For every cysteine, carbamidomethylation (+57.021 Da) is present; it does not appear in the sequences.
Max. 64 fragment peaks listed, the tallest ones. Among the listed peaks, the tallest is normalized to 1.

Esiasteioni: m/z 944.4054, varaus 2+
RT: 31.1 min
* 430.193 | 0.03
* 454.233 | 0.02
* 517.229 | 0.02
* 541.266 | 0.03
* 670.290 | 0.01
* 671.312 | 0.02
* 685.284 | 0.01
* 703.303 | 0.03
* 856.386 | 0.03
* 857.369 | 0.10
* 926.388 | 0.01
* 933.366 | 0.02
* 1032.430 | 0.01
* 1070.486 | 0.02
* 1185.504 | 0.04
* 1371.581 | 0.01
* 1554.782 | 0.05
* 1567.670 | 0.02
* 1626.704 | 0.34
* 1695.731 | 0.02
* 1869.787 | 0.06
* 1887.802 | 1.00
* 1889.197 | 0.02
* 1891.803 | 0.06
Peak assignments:
mz,ion
454.233,y4
541.266,y5 +S
856.386,y7 +WE
1070.486,y9 +DV
1185.504,y10 +D
1371.581,y11 +W
1626.704,y14 +PAS
857.369,y15++ +S
430.193,b5
517.229,b6 +S
703.303,b7 +W
933.366,b9 +DD
1032.430,b10 +V
1695.731,y15-H2O
685.284,b7-H2O
1887.802,prec
Best candidate: SSSPASWDDVWESGYSK (0.99)
Formula: C83H114N20O31; Monoisotopic mass: 1886.7959 Da; Mass error: +0.2 ppm; Bond coverage: 10 of 16; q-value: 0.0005; Neutral mass: 1886.796 Da

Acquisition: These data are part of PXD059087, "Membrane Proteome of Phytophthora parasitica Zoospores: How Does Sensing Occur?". Taxon: Phytophthora nicotianae. The study asks which membrane proteins of Phytophthora parasitica zoospores could mediate environmental sensing, and whether they are polarized between flagella and cell body. Flagella and cell bodies were separated by vortexing, enriched for membrane proteins, gel-fractionated into bands and analysed by label-free LC-MS/MS in four biological replicates per fraction. Experimental condition: material: zoospore cell body membrane fraction; time: zoospore stage; medium: V8 liquid medium, then 2% water agar for 7 days, zoospores released in water; extract: membrane-enriched (Mem-PER), SDS-PAGE gel band in-gel tryptic digest. The peptides come from proteins digested with trypsin. Which instrument? timsTOF Pro.